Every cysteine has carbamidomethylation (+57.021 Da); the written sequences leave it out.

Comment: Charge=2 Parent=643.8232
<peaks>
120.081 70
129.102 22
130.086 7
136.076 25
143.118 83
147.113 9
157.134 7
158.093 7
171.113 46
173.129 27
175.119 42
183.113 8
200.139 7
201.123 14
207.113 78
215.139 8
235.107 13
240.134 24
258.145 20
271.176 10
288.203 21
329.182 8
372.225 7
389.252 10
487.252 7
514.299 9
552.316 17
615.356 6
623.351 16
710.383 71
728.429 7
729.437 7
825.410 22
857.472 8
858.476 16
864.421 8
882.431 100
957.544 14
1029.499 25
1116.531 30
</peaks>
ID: GLSFGDSAYTLR - firm
Chemical formula: C57H87N15O19 | Precursor error: +1.2 ppm | Intensity explained: 86% | Backbone bonds with an ion: 10 of 11 | Organism: Treponema denticola
What each peak is: immonium F 120.081 | immonium Y 136.076 | a2 143.118 | y1-NH3 158.093 | b2 171.113 | LS-CO internal 173.129 | y1 175.119 | LS-H2O internal 183.113 | LS internal 201.123 | SF-CO internal 207.113 | TL internal 215.139 | SF internal 235.107 | b3-H2O 240.134 | b3 258.145 | y2-NH3 271.176 | y2 288.203 | y3-NH3 372.225 | y3 389.252 | y4 552.316 | y5 623.351 | y6 710.383 | y7 825.410 | y8-H2O 864.421 | y8 882.431 | y9 1029.499 | y10 1116.531

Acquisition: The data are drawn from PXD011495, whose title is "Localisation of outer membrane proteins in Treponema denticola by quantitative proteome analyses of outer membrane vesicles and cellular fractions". Sample organism: Treponema denticola ATCC 35405. The sample: strain: ATCC 35405. The protein sample was treated with trypsin for digestion. Instrument of acquisition: Q Exactive.